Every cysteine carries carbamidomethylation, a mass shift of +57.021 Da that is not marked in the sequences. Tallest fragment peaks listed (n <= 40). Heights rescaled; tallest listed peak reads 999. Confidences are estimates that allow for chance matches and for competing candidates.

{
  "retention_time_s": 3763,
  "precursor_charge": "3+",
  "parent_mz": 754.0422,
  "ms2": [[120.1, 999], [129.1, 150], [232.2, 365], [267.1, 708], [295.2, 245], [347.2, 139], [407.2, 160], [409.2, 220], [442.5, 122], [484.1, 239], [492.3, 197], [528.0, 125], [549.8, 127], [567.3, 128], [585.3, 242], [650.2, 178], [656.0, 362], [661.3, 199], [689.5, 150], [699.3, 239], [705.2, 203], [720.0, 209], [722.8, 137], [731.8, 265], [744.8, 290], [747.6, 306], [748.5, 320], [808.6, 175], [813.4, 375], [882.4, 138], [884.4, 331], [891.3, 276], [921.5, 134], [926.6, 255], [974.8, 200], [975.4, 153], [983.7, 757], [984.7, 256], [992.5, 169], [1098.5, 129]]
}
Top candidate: FFNAENVKLVDVANNTHDGR (confidence 99%)
PTMs: none
Molecular formula: C98H150N30O32
Calculated mass: 2259.1032 Da
Intensity explained: 70%
Bonds covered: 14 of 19
Source protein: OmpA family protein (N4G62_03365, A0ABU5LM94)
Position in protein: 192-211
Precursor neutral mass: 2259.105 Da
Interpreted peaks: 232.2 (y2+ +GR); 347.2 (y3+ +D); 484.1 (y4+ +H); 585.3 (y5+ +T); 699.3 (y6+ +N); 813.4 (y7+ +N); 407.2 (y7++); 884.4 (y8+ +A); 492.3 (y9++ +V); 1098.5 (y10+ +D); 549.8 (y10++); 656.0 (y12++ +LV); 720.0 (y13++ +K); 891.3 (y16++ +ENV); 926.6 (y17++ +A); 983.7 (y18++ +N); 295.2 (b2+ +FF); 409.2 (b3+ +N); 567.3 (y5-H2O+); 267.1 (a2+); 705.2 (y19+++ or b6-H2O+); 748.5 (parent-H2O+++); 120.1 (imm(F))

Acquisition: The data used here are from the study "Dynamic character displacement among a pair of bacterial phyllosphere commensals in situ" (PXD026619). Species listed for the study: Rhizobium sp. Leaf68 and Sphingomonas sp. Leaf257. Proteins were cut into peptides with trypsin. For these measurements the instrument was Orbitrap Fusion and fragmentation was done by HCD. Fragment m/z values are accurate only to about 0.5.